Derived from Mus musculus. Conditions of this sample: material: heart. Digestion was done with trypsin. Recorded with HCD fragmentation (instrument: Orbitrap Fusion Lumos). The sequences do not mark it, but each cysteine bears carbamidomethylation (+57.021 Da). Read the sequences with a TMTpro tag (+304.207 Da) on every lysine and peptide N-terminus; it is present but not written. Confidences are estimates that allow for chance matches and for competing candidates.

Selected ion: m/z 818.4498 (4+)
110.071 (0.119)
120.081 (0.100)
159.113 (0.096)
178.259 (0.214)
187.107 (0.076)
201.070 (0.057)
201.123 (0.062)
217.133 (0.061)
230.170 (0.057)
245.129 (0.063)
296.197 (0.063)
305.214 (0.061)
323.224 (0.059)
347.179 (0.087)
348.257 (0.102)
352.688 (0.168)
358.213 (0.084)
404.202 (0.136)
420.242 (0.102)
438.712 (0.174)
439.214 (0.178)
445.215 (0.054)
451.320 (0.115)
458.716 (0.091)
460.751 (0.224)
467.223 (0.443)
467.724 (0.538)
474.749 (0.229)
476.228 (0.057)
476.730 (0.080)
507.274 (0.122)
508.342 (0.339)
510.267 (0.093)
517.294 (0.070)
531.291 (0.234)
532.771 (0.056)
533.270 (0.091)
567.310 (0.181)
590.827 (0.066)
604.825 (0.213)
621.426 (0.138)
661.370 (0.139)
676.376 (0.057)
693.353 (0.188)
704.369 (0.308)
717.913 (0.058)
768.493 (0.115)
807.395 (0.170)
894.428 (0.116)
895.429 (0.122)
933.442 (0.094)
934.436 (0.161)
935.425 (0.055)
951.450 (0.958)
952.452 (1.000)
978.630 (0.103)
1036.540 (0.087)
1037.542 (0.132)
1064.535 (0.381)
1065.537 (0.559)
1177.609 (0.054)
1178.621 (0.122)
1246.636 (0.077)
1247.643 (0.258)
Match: FDHPFLFIIFEEHTQSPIFLGK, 0.99
Molecular formula: C147[13C]14H234N30[15N]4O38
Calculated monoisotopic mass: 3269.7774 Da
Error: -2.2 ppm
Bonds covered: 12 of 21
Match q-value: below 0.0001
Organism: Mus musculus
Order taken from the database: F1-D2, P4-F5, F10-S16, P17-I18
Fragment assignments:
110.071 (0.119) (Imm-H)
120.081 (0.100) (Imm-F)
159.113 (0.096) (n/a)
178.259 (0.214) (n/a)
187.107 (0.076) (n/a)
201.070 (0.057) (n/a)
201.123 (0.062) (n/a)
217.133 (0.061) (n/a)
230.170 (0.057) (n/a)
245.129 (0.063) (n/a)
296.197 (0.063) (n/a)
305.214 (0.061) (cleaved tag)
323.224 (0.059) (n/a)
347.179 (0.087) (n/a)
348.257 (0.102) (n/a)
352.688 (0.168) (b3^2)
358.213 (0.084) (PFL internal)
404.202 (0.136) (n/a)
420.242 (0.102) (n/a)
438.712 (0.174) (n/a)
439.214 (0.178) (n/a)
445.215 (0.054) (n/a)
451.320 (0.115) (y1)
458.716 (0.091) (n/a)
460.751 (0.224) (n/a)
467.223 (0.443) (n/a)
467.724 (0.538) (n/a)
474.749 (0.229) (b5^2)
476.228 (0.057) (n/a)
476.730 (0.080) (n/a)
507.274 (0.122) (n/a)
508.342 (0.339) (y2)
510.267 (0.093) (n/a)
517.294 (0.070) (n/a)
531.291 (0.234) (b6^2)
532.771 (0.056) (n/a)
533.270 (0.091) (n/a)
567.310 (0.181) (b2)
590.827 (0.066) (n/a)
604.825 (0.213) (b7^2)
621.426 (0.138) (y3)
661.370 (0.139) (b8^2)
676.376 (0.057) (a3)
693.353 (0.188) (n/a)
704.369 (0.308) (b3)
717.913 (0.058) (b9^2)
768.493 (0.115) (y4)
807.395 (0.170) (n/a)
894.428 (0.116) (n/a)
895.429 (0.122) (n/a)
933.442 (0.094) (n/a)
934.436 (0.161) (n/a)
935.425 (0.055) (n/a)
951.450 (0.958) (n/a)
952.452 (1.000) (n/a)
978.630 (0.103) (y6)
1036.540 (0.087) (n/a)
1037.542 (0.132) (n/a)
1064.535 (0.381) (n/a)
1065.537 (0.559) (n/a)
1177.609 (0.054) (n/a)
1178.621 (0.122) (n/a)
1246.636 (0.077) (n/a)
1247.643 (0.258) (n/a)